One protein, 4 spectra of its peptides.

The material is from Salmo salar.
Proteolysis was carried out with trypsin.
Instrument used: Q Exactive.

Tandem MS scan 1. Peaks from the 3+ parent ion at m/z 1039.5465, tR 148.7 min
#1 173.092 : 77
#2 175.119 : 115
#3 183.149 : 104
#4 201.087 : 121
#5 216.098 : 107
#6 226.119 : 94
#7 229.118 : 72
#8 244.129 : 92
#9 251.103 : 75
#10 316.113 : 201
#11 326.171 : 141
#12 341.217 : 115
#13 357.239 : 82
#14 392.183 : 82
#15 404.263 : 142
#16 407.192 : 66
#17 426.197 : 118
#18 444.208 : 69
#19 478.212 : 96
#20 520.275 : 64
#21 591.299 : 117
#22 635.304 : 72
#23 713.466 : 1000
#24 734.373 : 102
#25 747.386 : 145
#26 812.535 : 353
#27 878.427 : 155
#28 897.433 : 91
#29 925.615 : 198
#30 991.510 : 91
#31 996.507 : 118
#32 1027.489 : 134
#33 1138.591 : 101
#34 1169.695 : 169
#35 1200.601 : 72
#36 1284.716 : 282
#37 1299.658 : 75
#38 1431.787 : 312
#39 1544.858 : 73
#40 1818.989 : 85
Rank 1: DKYLDVYVFGVGSEIFDEDIVPLVTKR, firm
Fragment ions:
#1 173.092 : 77 [none]
#2 175.119 : 115 [y1+]
#3 183.149 : 104 [none]
#4 201.087 : 121 [none]
#5 216.098 : 107 [none]
#6 226.119 : 94 [b2-H2O+]
#7 229.118 : 72 [internal-LD]
#8 244.129 : 92 [b2+]
#9 251.103 : 75 [none]
#10 316.113 : 201 [none]
#11 326.171 : 141 [none]
#12 341.217 : 115 [none]
#13 357.239 : 82 [y6++]
#14 392.183 : 82 [internal-YLD]
#15 404.263 : 142 [y3+]
#16 407.192 : 66 [b3+]
#17 426.197 : 118 [none]
#18 444.208 : 69 [none]
#19 478.212 : 96 [none]
#20 520.275 : 64 [b4+]
#21 591.299 : 117 [none]
#22 635.304 : 72 [b5+]
#23 713.466 : 1000 [y6+]
#24 734.373 : 102 [b6+]
#25 747.386 : 145 [none]
#26 812.535 : 353 [y7+]
#27 878.427 : 155 [none]
#28 897.433 : 91 [b7+]
#29 925.615 : 198 [y8+]
#30 991.510 : 91 [none]
#31 996.507 : 118 [b8+]
#32 1027.489 : 134 [none]
#33 1138.591 : 101 [none]
#34 1169.695 : 169 [y10+]
#35 1200.601 : 72 [b10+]
#36 1284.716 : 282 [y11+]
#37 1299.658 : 75 [b11+]
#38 1431.787 : 312 [y12+]
#39 1544.858 : 73 [y13+]
#40 1818.989 : 85 [none]

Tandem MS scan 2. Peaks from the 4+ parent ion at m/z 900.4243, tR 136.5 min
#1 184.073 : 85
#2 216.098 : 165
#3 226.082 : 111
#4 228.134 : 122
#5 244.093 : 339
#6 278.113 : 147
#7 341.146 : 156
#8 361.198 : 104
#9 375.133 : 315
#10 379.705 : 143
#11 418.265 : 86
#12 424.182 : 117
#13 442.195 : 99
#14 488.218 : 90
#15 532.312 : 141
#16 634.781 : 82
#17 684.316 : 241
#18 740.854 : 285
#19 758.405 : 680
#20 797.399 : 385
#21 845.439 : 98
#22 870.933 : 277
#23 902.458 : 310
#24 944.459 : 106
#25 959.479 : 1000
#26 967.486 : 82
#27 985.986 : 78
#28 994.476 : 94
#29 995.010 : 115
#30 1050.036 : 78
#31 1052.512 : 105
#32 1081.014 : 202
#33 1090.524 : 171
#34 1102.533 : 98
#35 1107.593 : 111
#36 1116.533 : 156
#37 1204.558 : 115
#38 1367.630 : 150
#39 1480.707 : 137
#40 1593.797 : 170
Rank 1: NEMLFMEVHHVLIFFTDGAYNMGGSPENTVAK, firm
Fragment ions:
#1 184.073 : 85 [none]
#2 216.098 : 165 [a2+]
#3 226.082 : 111 [b2-H2O+]
#4 228.134 : 122 [none]
#5 244.093 : 339 [b2+]
#6 278.113 : 147 [internal-YN]
#7 341.146 : 156 [internal-PEN]
#8 361.198 : 104 [none]
#9 375.133 : 315 [b3+]
#10 379.705 : 143 [y7++]
#11 418.265 : 86 [y4+]
#12 424.182 : 117 [none]
#13 442.195 : 99 [internal-PENT]
#14 488.218 : 90 [b4+]
#15 532.312 : 141 [y5+]
#16 634.781 : 82 [b10++]
#17 684.316 : 241 [b11++]
#18 740.854 : 285 [b12++]
#19 758.405 : 680 [y7+]
#20 797.399 : 385 [b13++]
#21 845.439 : 98 [y8+]
#22 870.933 : 277 [b14++]
#23 902.458 : 310 [y9+]
#24 944.459 : 106 [b15++]
#25 959.479 : 1000 [y10+]
#26 967.486 : 82 [none]
#27 985.986 : 78 [b16-H2O++]
#28 994.476 : 94 [none]
#29 995.010 : 115 [none]
#30 1050.036 : 78 [none]
#31 1052.512 : 105 [b17++]
#32 1081.014 : 202 [b18++]
#33 1090.524 : 171 [y11+]
#34 1102.533 : 98 [none]
#35 1107.593 : 111 [none]
#36 1116.533 : 156 [b19++]
#37 1204.558 : 115 [y12+]
#38 1367.630 : 150 [b11+]
#39 1480.707 : 137 [b12+]
#40 1593.797 : 170 [b13+]

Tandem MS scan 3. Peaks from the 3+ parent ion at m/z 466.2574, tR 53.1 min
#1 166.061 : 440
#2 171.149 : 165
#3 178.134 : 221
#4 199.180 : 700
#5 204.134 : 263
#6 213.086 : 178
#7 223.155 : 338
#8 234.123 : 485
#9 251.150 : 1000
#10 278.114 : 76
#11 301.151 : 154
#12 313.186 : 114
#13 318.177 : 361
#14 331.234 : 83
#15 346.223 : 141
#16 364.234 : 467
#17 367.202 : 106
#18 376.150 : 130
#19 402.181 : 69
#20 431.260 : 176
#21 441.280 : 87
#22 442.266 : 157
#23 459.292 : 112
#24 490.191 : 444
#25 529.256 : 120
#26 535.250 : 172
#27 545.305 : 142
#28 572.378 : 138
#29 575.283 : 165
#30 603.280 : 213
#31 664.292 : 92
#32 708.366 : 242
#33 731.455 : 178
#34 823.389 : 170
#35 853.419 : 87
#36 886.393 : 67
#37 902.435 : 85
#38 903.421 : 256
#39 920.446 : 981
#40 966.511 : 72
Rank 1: IILHPDYNINGK, firm
Fragment ions:
#1 166.061 : 440 [none]
#2 171.149 : 165 [none]
#3 178.134 : 221 [none]
#4 199.180 : 700 [a2+]
#5 204.134 : 263 [y2+]
#6 213.086 : 178 [none]
#7 223.155 : 338 [none]
#8 234.123 : 485 [none]
#9 251.150 : 1000 [none]
#10 278.114 : 76 [none]
#11 301.151 : 154 [y3-NH3+]
#12 313.186 : 114 [none]
#13 318.177 : 361 [y3+]
#14 331.234 : 83 [none]
#15 346.223 : 141 [none]
#16 364.234 : 467 [internal-ILH]
#17 367.202 : 106 [none]
#18 376.150 : 130 [internal-PDY]
#19 402.181 : 69 [none]
#20 431.260 : 176 [y4+]
#21 441.280 : 87 [none]
#22 442.266 : 157 [none]
#23 459.292 : 112 [none]
#24 490.191 : 444 [internal-PDYN]
#25 529.256 : 120 [y9++]
#26 535.250 : 172 [none]
#27 545.305 : 142 [y5+]
#28 572.378 : 138 [none]
#29 575.283 : 165 [none]
#30 603.280 : 213 [internal-PDYNI]
#31 664.292 : 92 [none]
#32 708.366 : 242 [y6+]
#33 731.455 : 178 [none]
#34 823.389 : 170 [y7+]
#35 853.419 : 87 [none]
#36 886.393 : 67 [none]
#37 902.435 : 85 [y8-H2O+]
#38 903.421 : 256 [y8-NH3+]
#39 920.446 : 981 [y8+]
#40 966.511 : 72 [b8+]

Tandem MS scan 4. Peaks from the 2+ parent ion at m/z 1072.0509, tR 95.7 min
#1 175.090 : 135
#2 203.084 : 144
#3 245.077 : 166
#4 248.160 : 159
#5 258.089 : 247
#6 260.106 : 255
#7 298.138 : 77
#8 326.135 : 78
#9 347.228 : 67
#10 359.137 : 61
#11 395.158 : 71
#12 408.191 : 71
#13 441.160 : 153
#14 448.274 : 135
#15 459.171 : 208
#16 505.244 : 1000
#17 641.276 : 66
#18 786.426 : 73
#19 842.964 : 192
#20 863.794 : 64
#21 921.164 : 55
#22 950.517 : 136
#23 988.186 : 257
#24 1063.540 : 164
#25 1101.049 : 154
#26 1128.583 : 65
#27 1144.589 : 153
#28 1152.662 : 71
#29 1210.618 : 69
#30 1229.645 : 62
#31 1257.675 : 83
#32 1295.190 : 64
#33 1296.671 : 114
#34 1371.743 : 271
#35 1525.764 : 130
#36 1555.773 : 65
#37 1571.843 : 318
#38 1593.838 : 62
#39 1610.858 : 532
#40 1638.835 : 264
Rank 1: EDVDISINIRPIC(+57.02)IPC(+57.02)TK, firm
Fragment ions:
#1 175.090 : 135 [none]
#2 203.084 : 144 [none]
#3 245.077 : 166 [b2+]
#4 248.160 : 159 [y2+]
#5 258.089 : 247 [internal-PC(+57.02)]
#6 260.106 : 255 [none]
#7 298.138 : 77 [none]
#8 326.135 : 78 [b3-H2O+]
#9 347.228 : 67 [none]
#10 359.137 : 61 [internal-PC(+57.02)T]
#11 395.158 : 71 [none]
#12 408.191 : 71 [y3+]
#13 441.160 : 153 [b4-H2O+]
#14 448.274 : 135 [none]
#15 459.171 : 208 [b4+]
#16 505.244 : 1000 [y4+]
#17 641.276 : 66 [b6-H2O+]
#18 786.426 : 73 [y13++]
#19 842.964 : 192 [y14++]
#20 863.794 : 64 [none]
#21 921.164 : 55 [none]
#22 950.517 : 136 [none]
#23 988.186 : 257 [none]
#24 1063.540 : 164 [p-NH3++]
#25 1101.049 : 154 [none]
#26 1128.583 : 65 [none]
#27 1144.589 : 153 [y9+]
#28 1152.662 : 71 [none]
#29 1210.618 : 69 [none]
#30 1229.645 : 62 [none]
#31 1257.675 : 83 [y10+]
#32 1295.190 : 64 [none]
#33 1296.671 : 114 [none]
#34 1371.743 : 271 [none]
#35 1525.764 : 130 [b13+]
#36 1555.773 : 65 [none]
#37 1571.843 : 318 [y13+]
#38 1593.838 : 62 [none]
#39 1610.858 : 532 [a14+]
#40 1638.835 : 264 [b14+]

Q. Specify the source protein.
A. C3/C5 convertase (LOC106563698, A0A1S3L2E5).

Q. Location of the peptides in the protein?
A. NEMLFMEVHHVLIFFTDGAYNMGGSPENTVAK (367-398), DKYLDVYVFGVGSEIFDEDIVPLVTKR (412-438), IILHPDYNINGK (548-559), EDVDISINIRPICIPCTK (579-596).

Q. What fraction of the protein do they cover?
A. 89 of 773 residues (12%).